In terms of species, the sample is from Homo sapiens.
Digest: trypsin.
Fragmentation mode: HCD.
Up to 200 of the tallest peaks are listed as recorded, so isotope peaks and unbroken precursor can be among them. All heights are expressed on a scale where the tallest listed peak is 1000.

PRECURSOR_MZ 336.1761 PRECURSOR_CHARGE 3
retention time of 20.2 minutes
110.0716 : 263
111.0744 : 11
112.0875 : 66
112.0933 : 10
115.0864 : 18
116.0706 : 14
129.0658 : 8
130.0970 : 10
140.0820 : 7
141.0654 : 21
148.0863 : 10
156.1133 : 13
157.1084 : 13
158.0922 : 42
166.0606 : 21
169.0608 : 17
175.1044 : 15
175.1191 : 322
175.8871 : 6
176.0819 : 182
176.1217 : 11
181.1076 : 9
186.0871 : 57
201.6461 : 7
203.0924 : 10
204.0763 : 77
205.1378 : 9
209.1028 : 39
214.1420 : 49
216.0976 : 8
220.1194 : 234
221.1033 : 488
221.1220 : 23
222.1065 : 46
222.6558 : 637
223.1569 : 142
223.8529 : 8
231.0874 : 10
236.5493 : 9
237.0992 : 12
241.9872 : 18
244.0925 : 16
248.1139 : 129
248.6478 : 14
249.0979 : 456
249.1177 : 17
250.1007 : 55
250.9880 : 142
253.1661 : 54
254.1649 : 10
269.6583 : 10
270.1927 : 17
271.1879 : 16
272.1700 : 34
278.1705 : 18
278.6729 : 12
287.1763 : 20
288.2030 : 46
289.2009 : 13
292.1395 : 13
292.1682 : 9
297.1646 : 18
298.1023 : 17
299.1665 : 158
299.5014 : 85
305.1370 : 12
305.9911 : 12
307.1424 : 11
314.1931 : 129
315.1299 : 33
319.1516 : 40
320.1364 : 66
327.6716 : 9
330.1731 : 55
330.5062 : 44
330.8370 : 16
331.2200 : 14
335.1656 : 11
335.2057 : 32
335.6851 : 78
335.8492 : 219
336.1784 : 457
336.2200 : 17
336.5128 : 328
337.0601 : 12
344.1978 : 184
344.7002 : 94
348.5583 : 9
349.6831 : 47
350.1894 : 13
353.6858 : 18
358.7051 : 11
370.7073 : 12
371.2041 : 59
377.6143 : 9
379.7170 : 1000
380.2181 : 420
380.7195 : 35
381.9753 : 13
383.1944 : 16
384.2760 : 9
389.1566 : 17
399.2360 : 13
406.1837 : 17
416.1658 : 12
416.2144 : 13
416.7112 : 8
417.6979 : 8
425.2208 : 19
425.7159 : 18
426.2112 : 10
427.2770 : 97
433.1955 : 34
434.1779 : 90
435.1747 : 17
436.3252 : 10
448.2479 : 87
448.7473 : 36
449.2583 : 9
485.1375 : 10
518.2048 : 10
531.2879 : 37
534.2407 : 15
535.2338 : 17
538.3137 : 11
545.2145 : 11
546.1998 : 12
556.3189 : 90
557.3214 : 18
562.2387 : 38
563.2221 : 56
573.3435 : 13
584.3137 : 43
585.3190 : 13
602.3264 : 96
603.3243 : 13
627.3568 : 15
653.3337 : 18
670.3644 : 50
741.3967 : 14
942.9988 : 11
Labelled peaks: 175.1191 -> y1; 288.2030 -> y2; 222.6558 -> y3²⁺; 573.3435 -> y4; 287.1763 -> y4²⁺; 344.1978 -> y5²⁺; 379.7170 -> y6²⁺; 448.2479 -> y7²⁺; 299.1665 -> y7³⁺; 249.0979 -> b2; 320.1364 -> b3; 434.1779 -> b4; 563.2221 -> b5; 157.1084 -> y1-H2O; 158.0922 -> y1-NH3; 270.1927 -> y2-H2O; 427.2770 -> y3-NH3; 214.1420 -> y3-NH3²⁺; 556.3189 -> y4-NH3; 278.1705 -> y4-H2O²⁺; 670.3644 -> y5-NH3; 741.3967 -> y6-NH3; 370.7073 -> y6-H2O²⁺; 371.2041 -> y6-NH3²⁺; 231.0874 -> b2-H2O; 416.1658 -> b4-H2O; 545.2145 -> b5-H2O; 546.1998 -> b5-NH3; 221.1033 -> a2; 292.1395 -> a3; 406.1837 -> a4; 330.1731 -> prec-H2O³⁺; 336.1784 -> prec³⁺; 181.1076 -> HA-CO internal; 186.0871 -> AN internal; 209.1028 -> HA internal; 216.0976 -> NE-CO internal; 244.0925 -> NE internal; 315.1299 -> ANE internal; 399.2360 -> ERL internal; 110.0716 -> imm(H); 112.0875 -> imm(R-NH3); 111.0744 -> imm(H) iso1; 176.1217 -> y1 iso1; 222.1065 -> a2 iso1; 223.1569 -> y3²⁺ iso1; 250.1007 -> b2 iso1; 278.6729 -> y4-H2O²⁺ iso1; 299.5014 -> y7³⁺ iso1; 330.5062 -> prec-H2O³⁺ iso1; 330.8370 -> prec-H2O³⁺ iso2; 336.5128 -> prec³⁺ iso1; 344.7002 -> y5²⁺ iso1; 380.2181 -> y6²⁺ iso1; 380.7195 -> y6²⁺ iso2; 448.7473 -> y7²⁺ iso1; 557.3214 -> y4-NH3 iso1
Peptide matches:
1) (pyro)-QHANERLR [0.99]
Molecular formula: C41H67N17O13
Monoisotopic mass: 1005.5104 Da
Backbone bonds with an ion: 7 of 7
Protein: Alpha-actinin-2 (ACTN2, P35609)
Protein positions: 632-639
Observed mass: 1005.506 Da